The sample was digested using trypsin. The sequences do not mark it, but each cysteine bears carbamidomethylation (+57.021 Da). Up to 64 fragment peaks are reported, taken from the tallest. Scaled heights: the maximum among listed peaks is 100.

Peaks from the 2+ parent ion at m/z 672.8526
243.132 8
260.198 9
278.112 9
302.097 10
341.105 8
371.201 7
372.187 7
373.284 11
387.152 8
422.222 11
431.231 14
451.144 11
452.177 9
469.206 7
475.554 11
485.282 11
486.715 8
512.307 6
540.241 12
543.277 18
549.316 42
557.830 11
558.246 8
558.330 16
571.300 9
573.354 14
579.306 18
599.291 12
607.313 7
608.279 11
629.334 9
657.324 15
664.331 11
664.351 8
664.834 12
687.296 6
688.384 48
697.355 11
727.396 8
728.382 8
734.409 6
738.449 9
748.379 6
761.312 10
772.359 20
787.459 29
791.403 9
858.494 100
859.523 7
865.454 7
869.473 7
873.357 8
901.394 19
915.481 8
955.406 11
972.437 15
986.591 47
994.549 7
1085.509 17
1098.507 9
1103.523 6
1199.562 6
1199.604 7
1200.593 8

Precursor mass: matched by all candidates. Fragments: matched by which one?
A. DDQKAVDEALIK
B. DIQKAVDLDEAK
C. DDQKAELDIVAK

Pick A, DDQKAVDEALIK.

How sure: 99%
Annotated peaks: 260.198 = y2, 341.105 = b3-H2O, 372.187 = int DQK, 373.284 = y3, 469.206 = b4-H2O, 485.282 = y9-NH3 2+, 486.715 = b9 2+, 540.241 = b5-H2O, 549.316 = y10-NH3 2+, 557.830 = y10 2+, 558.246 = b5, 573.354 = y5, 657.324 = b6, 664.331 = precursor-NH3 2+, 664.834 = precursor-NH3 2+ 13C, 688.384 = y6, 772.359 = b7, 787.459 = y7, 858.494 = y8, 901.394 = b8, 955.406 = b9-NH3, 972.437 = b9, 986.591 = y9, 1085.509 = b10